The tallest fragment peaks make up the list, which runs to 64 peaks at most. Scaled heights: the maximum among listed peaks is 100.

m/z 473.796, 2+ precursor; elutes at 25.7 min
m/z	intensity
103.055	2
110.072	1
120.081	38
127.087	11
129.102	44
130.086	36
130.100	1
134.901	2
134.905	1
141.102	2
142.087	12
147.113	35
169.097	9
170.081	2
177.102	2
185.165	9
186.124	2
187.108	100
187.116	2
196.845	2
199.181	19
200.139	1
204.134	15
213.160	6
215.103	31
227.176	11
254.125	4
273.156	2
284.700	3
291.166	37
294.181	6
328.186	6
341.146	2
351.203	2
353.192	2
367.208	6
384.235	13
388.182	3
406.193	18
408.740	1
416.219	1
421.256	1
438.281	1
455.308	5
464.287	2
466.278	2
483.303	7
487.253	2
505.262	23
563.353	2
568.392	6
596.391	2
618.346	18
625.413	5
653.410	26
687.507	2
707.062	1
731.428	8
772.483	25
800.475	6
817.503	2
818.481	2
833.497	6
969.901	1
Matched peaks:
| m/z | ion |
|---|---|
| 120.081 | immonium F |
| 129.102 | y1-H2O+ |
| 130.086 | y1-NH3+ |
| 147.113 | y1+ |
| 200.139 | a2+ |
| 294.181 | y2+ |
| 351.203 | y3+ |
| 367.208 | b3-NH3+ |
| 384.235 | b3+ |
| 408.740 | y7-NH3++ |
| 455.308 | a4+ |
| 464.287 | y4+ |
| 466.278 | b4-NH3+ |
| 483.303 | b4+ |
| 563.353 | y5+ |
| 568.392 | a5+ |
| 596.391 | b5+ |
| 625.413 | a6+ |
| 653.410 | b6+ |
| 772.483 | a7+ |
| 800.475 | b7+ |
| 833.497 | y7+ |
Best match: LNRVLGFK (99%)
Mods: none; Chemical formula: C44H75N13O10; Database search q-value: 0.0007; Protein match: Sodium/potassium-transporting ATPase subunit beta-1 (Atp1b1, P14094); Residues: 180-187; Protein's organism: Mus musculus; Precursor neutral mass: 945.577 Da; Order taken from the database: N2-R3

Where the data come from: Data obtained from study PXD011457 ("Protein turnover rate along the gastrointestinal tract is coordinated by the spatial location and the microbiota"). Sample: Mus musculus. Sample conditions: treatment: germ-free. Protease used: trypsin. MS/MS fragmentation: HCD.